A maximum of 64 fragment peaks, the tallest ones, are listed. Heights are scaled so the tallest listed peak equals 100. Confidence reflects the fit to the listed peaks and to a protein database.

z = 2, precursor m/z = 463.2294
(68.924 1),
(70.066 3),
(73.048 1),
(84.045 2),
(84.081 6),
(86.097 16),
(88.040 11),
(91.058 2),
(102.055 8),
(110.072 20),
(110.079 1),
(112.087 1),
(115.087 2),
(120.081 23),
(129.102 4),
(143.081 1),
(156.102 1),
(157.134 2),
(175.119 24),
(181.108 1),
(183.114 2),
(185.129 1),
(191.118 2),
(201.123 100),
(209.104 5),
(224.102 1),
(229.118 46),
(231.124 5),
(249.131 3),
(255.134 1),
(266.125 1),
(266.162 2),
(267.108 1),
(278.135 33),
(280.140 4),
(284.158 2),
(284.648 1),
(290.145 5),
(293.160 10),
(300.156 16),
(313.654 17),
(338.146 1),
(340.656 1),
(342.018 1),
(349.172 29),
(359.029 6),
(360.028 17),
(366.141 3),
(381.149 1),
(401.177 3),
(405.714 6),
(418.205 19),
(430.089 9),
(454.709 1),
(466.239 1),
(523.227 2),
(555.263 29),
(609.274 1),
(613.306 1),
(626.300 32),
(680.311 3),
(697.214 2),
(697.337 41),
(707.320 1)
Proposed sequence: DIAAHQDR
ID confidence: low
Other candidates: DLAAHQDR (low)
Fragment matches, taking the likeliest candidate: imm. Q-NH3 = 84.05, imm. L/I = 86.10, a1 = 88.04, imm. H = 110.07, imm. R-NH3 = 112.09, internal-AA-CO = 115.09, internal-AA = 143.08, internal-IA-CO = 157.13, y1 = 175.12, internal-AH-CO = 181.11, internal-IA = 185.13, a2 = 201.12, internal-AH = 209.10, b2 = 229.12, internal-HQ = 266.13, y4 2+ = 278.14, internal-AAH = 280.14, y2 = 290.15, b3 = 300.16, y5 2+ = 313.65, y6-NH3 2+ = 340.66, y6 2+ = 349.17, internal-HQD = 381.15, y3-NH3 = 401.18, y7 2+ = 405.71, y3 = 418.21, y4 = 555.26, y5-NH3 = 609.27, y5 = 626.30, y6-NH3 = 680.31, y6 = 697.34

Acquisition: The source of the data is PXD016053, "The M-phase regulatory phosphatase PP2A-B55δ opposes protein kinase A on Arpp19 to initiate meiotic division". Organism(s): Xenopus laevis. The peptides result from digestion with trypsin. MS/MS acquired on Q Exactive Plus.